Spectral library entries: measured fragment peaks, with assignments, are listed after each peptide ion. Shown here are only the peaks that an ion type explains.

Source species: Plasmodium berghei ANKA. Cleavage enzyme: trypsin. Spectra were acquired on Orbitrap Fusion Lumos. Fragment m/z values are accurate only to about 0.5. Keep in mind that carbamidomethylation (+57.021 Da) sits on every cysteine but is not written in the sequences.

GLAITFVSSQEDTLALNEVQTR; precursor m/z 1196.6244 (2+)
171.1 23 b2
242.2 66 b3
327.1 23 a4
387.2 17 y3-NH3
404.2 23 y3
503.2 18 y4
746.3 50 y6
747.3 31 y6 M+1
859.4 30 y7
930.4 73 y8
931.4 35 y8 M+1
1043.6 26 y9
1044.5 18 y9 M+1
1144.5 46 y10
1259.6 50 y11
1260.6 18 y11 M+1
1388.6 49 y12
1389.6 46 y12 M+1
1603.8 58 y14
1604.7 62 y14 M+1
1673.7 30 y15-NH3
1690.8 100 y15
1789.8 37 y16
1790.9 50 y16 M+1
P(correct): 99%

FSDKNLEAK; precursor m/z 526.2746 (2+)
129.1 100 y1-H2O
147.1 54 y1
200.2 19 y2-H2O
207.2 57 a2
218.2 91 y2
235.2 25 b2
329.3 14 y3-H2O
347.2 13 y3
351.9 23 y6^2+
443.2 15 y4-NH3
452.9 87 y8^2+
460.2 21 y4 or b4-H2O
478.2 16 b4
517.4 35 parent-H2O^2+
574.3 41 y5
592.2 15 b5
702.4 26 y6
705.3 13 b6
817.4 68 y7
818.3 23 y7 M+1
834.3 24 b7
904.5 52 y8
P(correct): 99%

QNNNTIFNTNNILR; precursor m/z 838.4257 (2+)
175.1 14 y1
225.1 9 b2-H2O
226.1 11 b2-NH3
243.1 8 b2
288.2 11 y2
339.2 6 b3-H2O
340.1 11 b3-NH3
401.3 5 y3
453.2 6 b4-H2O
454.2 6 b4-NH3
515.3 9 y4
555.2 14 b5-NH3
629.3 11 y5
730.4 16 y6
827.3 7 y7-NH3
829.6 17 parent-H2O^2+
844.4 34 y7
845.5 7 y7 M+1
974.4 14 y8-NH3
991.5 100 y8
992.5 25 y8 M+1
1104.5 41 y9
1105.5 11 y9 M+1
1205.6 27 y10
1206.6 9 y10 M+1
1302.6 7 y11-NH3
1319.7 17 y11
1433.6 18 y12
1434.7 6 y12 M+1
P(correct): 99%

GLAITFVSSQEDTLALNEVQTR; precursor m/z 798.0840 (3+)
157.1 37 y1-H2O
171.1 38 b2
175.1 33 y1
242.1 50 b3
404.2 20 y3
486.2 21 y4-NH3
503.3 42 y4
603.2 20 b6
632.4 31 y5
746.4 100 y6
747.3 32 y6 M+1
767.3 24 b15^2+
842.4 20 y7-NH3
859.4 67 y7
860.4 41 y7 M+1
930.5 95 y8
931.4 46 y8 M+1
P(correct): 99%